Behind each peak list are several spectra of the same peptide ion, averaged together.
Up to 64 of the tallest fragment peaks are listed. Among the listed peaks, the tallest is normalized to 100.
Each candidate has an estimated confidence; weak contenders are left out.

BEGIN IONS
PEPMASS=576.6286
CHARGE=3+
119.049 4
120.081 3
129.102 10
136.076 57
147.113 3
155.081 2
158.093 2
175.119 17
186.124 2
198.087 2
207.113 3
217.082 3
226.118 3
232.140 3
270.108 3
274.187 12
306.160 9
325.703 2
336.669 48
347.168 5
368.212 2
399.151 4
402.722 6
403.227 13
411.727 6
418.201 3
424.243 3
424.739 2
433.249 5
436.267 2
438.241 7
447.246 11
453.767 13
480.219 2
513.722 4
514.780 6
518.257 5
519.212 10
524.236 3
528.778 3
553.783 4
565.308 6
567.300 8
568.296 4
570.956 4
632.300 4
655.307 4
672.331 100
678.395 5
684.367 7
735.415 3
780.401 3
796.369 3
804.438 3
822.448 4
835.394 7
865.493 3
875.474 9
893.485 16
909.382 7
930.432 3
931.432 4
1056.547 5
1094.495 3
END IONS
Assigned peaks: y1 +R (175.119), y2 +V (274.187), y3 +E (403.227), y4 +D (518.257), y6 +PG (672.331), y6^2 (336.669), y7 +Y (835.394), y7^2 (418.201), b3 +[Carbamidomethyl]-IKH (436.267), b4 +E (565.308), b5 +I (678.395), b6 +G (735.415), b6^2 (368.212), b7 +S (822.448), b7^2 (411.727), b8 +A (893.485), b8^2 (447.246), b9 +Y (1056.547), b9^2 (528.778), y1-17 (158.093), y6-17 (655.307), b7-18 (804.438), b7-18^2 (402.722), b8-18 (875.474), b8-18^2 (438.241), b10-18^2 (568.296), a8 (865.493), precursor-17^3 (570.956), internal PG (155.081), internal PGD (270.108), internal PGDE (399.151), Imm-Y (136.076)
Candidate: [Carbamidomethyl]-IKHEIGSAYPGDEVR
Confidence in the match: 0.70
Alternative assignments: IKH[Carbamidomethyl]EIGSAYPGDEVR (0.25); IK[Carbamidomethyl]HEIGSAYPGDEVR (0.05)
The doubt is over which residue is modified.
Organism: Escherichia coli

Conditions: The material is from Escherichia coli. Fragmentation was carried out by HCD.